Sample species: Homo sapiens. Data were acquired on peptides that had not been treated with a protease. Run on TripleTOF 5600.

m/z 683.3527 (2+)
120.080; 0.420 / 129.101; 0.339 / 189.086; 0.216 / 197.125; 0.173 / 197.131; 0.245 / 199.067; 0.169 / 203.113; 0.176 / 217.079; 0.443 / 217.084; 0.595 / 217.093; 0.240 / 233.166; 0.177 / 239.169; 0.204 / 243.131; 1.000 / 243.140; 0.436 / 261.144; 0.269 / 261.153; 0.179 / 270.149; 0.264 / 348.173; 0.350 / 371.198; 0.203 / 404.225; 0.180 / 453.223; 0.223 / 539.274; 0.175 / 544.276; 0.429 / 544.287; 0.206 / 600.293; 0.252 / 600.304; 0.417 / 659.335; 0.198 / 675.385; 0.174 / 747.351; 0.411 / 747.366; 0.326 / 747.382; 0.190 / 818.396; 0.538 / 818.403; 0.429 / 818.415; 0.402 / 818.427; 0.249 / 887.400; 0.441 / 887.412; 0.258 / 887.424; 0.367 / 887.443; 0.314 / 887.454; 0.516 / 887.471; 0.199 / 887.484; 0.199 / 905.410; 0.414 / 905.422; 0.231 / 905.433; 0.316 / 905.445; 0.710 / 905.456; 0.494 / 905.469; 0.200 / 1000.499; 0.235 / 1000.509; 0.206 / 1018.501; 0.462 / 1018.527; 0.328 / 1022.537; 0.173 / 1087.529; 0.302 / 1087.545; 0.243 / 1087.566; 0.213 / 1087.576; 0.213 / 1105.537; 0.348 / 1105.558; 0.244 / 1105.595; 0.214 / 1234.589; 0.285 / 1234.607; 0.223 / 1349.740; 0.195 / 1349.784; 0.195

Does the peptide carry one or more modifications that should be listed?
Modifications to report: none.

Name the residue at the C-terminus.
Leucine or isoleucine [L/I].

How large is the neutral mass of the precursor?
1364.691 Da, obtained as 2 × (m/z − 1.00728).

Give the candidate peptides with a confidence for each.
DDLKGAFASLSEL
Confidence: secure, 99%
Also possible: none in contention

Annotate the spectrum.
120.080: imm F, 243.131: y2-H2O+, 261.144: y2+, 348.173: y3+, 404.225: internal KGAF, 453.223: b9++, 544.276: b11-H2O++, 600.304: b6+, 747.366: b7+, 818.403: b8+, 887.424: b9-H2O+, 905.433: b9+, 1000.509: b10-H2O+, 1018.527: b10+, 1022.537: y10+, 1087.545: b11-H2O+, 1105.558: b11+, 1234.589: b12+

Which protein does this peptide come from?
Hemoglobin fetal subunit beta (P02081, Bos taurus), residues 78 to 90.

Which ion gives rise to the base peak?
m/z 243.131 is y2-H2O+: the last 2 residues (EL), charge 1+ after loss of water.